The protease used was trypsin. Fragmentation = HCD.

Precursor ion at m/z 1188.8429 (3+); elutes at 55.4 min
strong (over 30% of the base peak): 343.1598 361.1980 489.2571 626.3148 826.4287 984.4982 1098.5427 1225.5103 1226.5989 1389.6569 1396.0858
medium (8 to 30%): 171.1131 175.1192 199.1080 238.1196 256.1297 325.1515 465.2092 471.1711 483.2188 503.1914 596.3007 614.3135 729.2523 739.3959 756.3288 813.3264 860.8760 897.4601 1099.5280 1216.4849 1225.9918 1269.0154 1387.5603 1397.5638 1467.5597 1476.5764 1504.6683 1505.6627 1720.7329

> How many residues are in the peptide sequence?
It has 32 residues.

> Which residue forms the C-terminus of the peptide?
Residue: arginine (R).

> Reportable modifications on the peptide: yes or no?
Yes, the following: carbamidomethylation on C8.

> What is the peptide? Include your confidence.
TGPTSGLC[Carbamidomethyl]PSASPEEDEESEDYQNSASIHQWR (prob. 98%)

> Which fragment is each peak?
mz,ion
175.1192,y1 +R
361.1980,y2 +W
489.2571,y3 +Q
626.3148,y4 +H
739.3959,y5 +I
826.4287,y6 +S
897.4601,y7 +A
984.4982,y8 +S
1098.5427,y9 +N
1226.5989,y10 +Q
1389.6569,y11 +Y
1504.6683,y12 +D
860.8760,y14^2 +SE
1396.0858,y24^2
256.1297,b3 +TGP
614.3135,b7
1216.4849,y20-NH3^2
1387.5603,y24-NH3^2
238.1196,b3-H2O
483.2188,b6-H2O
596.3007,b7-H2O
756.3288,b8-H2O
171.1131,int GL
199.1080,int PT
343.1598,int GPTS
471.1711,int PEED
729.2523,int PEEDEE
1505.6627,y12 isotope

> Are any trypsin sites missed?
None.

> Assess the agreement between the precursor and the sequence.
The m/z calculates to 1188.8412, so the error is +1.4 ppm.

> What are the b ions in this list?
b3 and b7.

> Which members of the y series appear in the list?
y1, y2, y3, y4, y5, y6, y7, y8, y9, y10, y11, y12, y14 and y24.